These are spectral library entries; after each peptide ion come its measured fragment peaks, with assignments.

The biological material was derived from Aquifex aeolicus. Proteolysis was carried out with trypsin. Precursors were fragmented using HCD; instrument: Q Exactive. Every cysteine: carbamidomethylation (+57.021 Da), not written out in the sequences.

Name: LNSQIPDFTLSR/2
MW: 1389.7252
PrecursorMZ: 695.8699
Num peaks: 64
171.113 3
173.129 5 int LS-28
175.119 3 y1
183.113 4 int LS-18
185.165 2
197.129 2 int TL-18
200.140 2 a2
201.124 3 int LS
211.108 4 b2-17
214.155 2 int QI-28
215.139 1 int TL
216.098 11 int SQ
228.134 15 b2
235.145 1
242.150 2 int QI
243.134 1
244.166 2
297.157 2 b3-18
298.139 2 b3-17
311.171 2 int SQI-18
312.129 3 int NSQ-18
314.182 2
315.166 6 b3
329.182 3 int SQI
330.142 4 int NSQ
332.193 3
341.217 2
363.207 2
408.188 1
415.230 2 a4
418.219 4 y7(2+)
425.213 10 b4-18
426.198 7 b4-17
441.198 2
443.226 11 b4
462.234 1
476.285 2 y4
494.263 2
511.293 2
513.318 2
528.320 1
538.288 2
539.284 3 b5-17
556.308 3 b5
591.275 2
618.321 2
623.353 13 y5
662.309 2
700.850 2
738.376 2 y6
818.410 3 y7-17
835.431 100 y7
862.430 3
933.468 2
938.480 2
948.516 12 y8
956.504 2
988.471 2
989.495 4
1076.573 5 y9
1115.479 1
1163.607 13 y10
1189.599 2
1288.623 2
Reliability: 99%

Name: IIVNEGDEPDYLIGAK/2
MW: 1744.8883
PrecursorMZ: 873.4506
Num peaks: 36
164.740 5
199.180 43 a2
206.597 5
214.119 10 int VN
227.175 43 b2
229.082 12
244.093 11 int NE
275.171 24 y3
300.155 7
326.243 7 b3
343.160 9 int VNE
358.124 66
388.255 15 y4
416.141 7 int NEGD
429.161 68
456.245 6 int IVNE
489.241 8
603.311 81
607.222 6
650.579 5
664.403 9 y6
733.343 7
842.436 7
846.434 10
876.483 50 y8
931.452 8
1005.515 17 y9
1108.572 13
1120.555 9 y10
1121.553 11 y10 isotope
1177.569 47 y11
1205.615 100
1306.623 20 y12
1420.666 32 y13
1422.646 8
1519.722 22 y14
Reliability: 99%

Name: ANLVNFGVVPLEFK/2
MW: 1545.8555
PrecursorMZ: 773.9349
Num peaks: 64
158.099 8
169.061 10 b2-17
175.119 22
183.149 19
185.165 11
186.087 73 b2
201.123 9
203.121 29
211.144 22
213.159 9
215.138 11
221.128 24
229.093 8
229.118 9
231.061 8
231.115 10
243.134 8
244.166 8
249.123 24
256.165 21 int GVV
271.140 9
271.175 12 a3
282.181 12
294.181 15 y2
299.171 67 b3
300.129 9
314.098 8
332.108 9
340.186 15 int PLE
341.218 50
348.191 10
353.218 9 int GVVP
398.239 9 b4
418.206 8 int VNFG
487.255 9 int PLEF
502.335 11
595.355 10
631.371 12
633.361 100 y5
673.363 14
702.414 24
732.431 22 y6
756.421 7
760.385 18
873.464 19
888.520 40 y8
901.511 10
930.537 8
931.534 11
964.469 11
986.548 10
1014.540 15
1030.554 11
1035.588 21 y9
1044.621 19
1063.531 9
1101.577 21
1133.613 10
1134.575 18
1149.630 39 y10
1159.589 9
1248.692 17 y11
1314.754 12
1323.737 23
Reliability: 99%

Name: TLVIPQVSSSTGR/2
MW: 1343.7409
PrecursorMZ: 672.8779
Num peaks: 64
173.128 4
175.118 8 y1
183.112 5
185.164 6 int LV-28
186.123 5
187.144 18 a2
193.097 7
201.123 12
204.134 6
213.160 5 int LV
215.139 50 b2
221.092 7
226.119 7 int PQ
258.145 8
269.185 5
276.167 16
289.162 9
294.181 3
297.153 4
298.139 10
312.153 6
314.207 42 b3
316.151 4
317.220 4
320.161 3
399.297 3
418.208 4
458.271 4
458.761 4
459.734 16 y9(2+)
489.242 9 y5-18
492.244 4
515.802 6
516.289 5
579.848 5
594.286 4 y6
608.189 4
640.309 4
652.308 21
663.876 8 parent-18(2+)
693.353 8 y7
702.366 9
751.374 11
755.355 4
821.418 4 y8
834.425 4
835.415 6
898.412 6
901.448 4 y9-17
909.468 4
915.526 4
916.509 24
918.463 100 y9
963.457 8
964.458 8
1017.511 6
1023.565 5
1027.444 4
1028.458 10
1030.596 36
1031.582 18
1032.553 5
1088.559 3
1130.620 11 y11
Reliability: 99%

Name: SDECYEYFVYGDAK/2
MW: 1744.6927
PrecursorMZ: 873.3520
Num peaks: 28
171.113 29
187.966 24
203.066 53 b2
212.102 30
218.149 50 y2
243.133 43
285.156 84
356.194 61
390.200 52 y4
399.243 27
448.188 35
553.266 100 y5
652.334 56 y6
700.329 39
740.898 31
799.404 67 y7
914.424 38
962.463 91 y8
977.873 34
1027.510 41
1066.524 68
1091.503 51 y9
1119.568 40
1226.531 37
1229.570 71
1254.581 64 y10
1389.592 37
1500.631 50
Reliability: 99%